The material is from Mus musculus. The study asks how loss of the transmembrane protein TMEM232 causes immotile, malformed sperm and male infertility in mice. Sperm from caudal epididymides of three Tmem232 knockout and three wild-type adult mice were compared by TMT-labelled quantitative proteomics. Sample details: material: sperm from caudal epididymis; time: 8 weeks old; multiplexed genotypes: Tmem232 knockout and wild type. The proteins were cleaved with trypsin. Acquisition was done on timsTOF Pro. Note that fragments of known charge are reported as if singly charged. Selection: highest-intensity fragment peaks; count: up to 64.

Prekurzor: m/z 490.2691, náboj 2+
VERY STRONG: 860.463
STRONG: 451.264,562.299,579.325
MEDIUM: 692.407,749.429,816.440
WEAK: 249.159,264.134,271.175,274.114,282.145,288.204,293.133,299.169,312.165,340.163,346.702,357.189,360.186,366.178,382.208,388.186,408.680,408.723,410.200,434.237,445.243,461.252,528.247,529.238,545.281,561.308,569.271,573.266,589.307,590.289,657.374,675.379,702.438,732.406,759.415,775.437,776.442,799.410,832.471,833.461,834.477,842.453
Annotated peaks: 288.20 y2 +LR | 451.26 y3 +Y | 579.33 y4 +Q | 692.41 y5 +L | 346.70 y5^2+ | 749.43 y6 +G | 832.47 y7 +T[Dehydrated] | 271.18 y2-NH3 | 434.24 y3-NH3 | 562.30 y4-NH3 | 675.38 y5-NH3 | 732.41 y6-NH3 | 299.17 internal GLQ | 382.21 internal T[Dehydrated]GLQ
Interpretation: FT[Dehydrated]GLQYLR
Posterior probability: 0.90
Mods: dehydration on T2; Formula: C47H70N12O11; Theoretical neutral mass: 978.5287 Da; Mass error: -5.2 ppm; From protein: Lumican (Lum, P51885); Residues: 228-235; Stretches of unproven order: L7-R8